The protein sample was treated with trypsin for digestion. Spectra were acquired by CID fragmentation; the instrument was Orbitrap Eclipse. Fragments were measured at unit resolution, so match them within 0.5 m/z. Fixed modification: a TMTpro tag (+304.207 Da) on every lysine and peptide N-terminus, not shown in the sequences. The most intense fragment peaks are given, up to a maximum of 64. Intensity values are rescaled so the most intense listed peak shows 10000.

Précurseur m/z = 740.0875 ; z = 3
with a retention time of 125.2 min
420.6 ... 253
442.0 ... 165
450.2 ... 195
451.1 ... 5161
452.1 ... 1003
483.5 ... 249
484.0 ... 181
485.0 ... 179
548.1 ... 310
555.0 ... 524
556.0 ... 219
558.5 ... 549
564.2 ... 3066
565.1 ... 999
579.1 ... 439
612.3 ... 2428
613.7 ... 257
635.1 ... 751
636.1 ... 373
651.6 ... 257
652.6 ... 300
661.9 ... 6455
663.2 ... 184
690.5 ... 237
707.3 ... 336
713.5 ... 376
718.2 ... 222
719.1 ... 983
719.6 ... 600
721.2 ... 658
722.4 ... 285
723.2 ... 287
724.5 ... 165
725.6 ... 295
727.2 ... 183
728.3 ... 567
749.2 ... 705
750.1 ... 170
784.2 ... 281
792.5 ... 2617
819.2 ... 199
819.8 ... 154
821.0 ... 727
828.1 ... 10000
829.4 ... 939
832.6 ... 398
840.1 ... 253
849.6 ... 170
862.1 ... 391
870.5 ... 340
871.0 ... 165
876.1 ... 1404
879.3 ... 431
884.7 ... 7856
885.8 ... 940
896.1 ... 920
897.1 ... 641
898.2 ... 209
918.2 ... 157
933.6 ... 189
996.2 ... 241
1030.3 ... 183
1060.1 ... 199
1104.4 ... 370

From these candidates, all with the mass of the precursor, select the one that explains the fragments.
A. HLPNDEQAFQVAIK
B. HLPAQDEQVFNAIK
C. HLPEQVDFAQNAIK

B

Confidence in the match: very high
Assigned peaks: 828.1 (b12 2+); 884.7 (b13 2+); 661.9 (b9 2+); 451.1 (y1); 564.2 (y2); 792.5 (b11 2+); 612.3 (b8 2+); 452.1 (y1 isotope); 565.1 (y2 isotope); 896.1 (y5); 635.1 (y3); 749.2 (y4); 897.1 (y5 isotope); 555.0 (b2); 636.1 (y3 isotope); 548.1 (b7 2+); 723.2 (b4); 483.5 (b6 2+); 556.0 (b2 isotope); 750.1 (y4 isotope)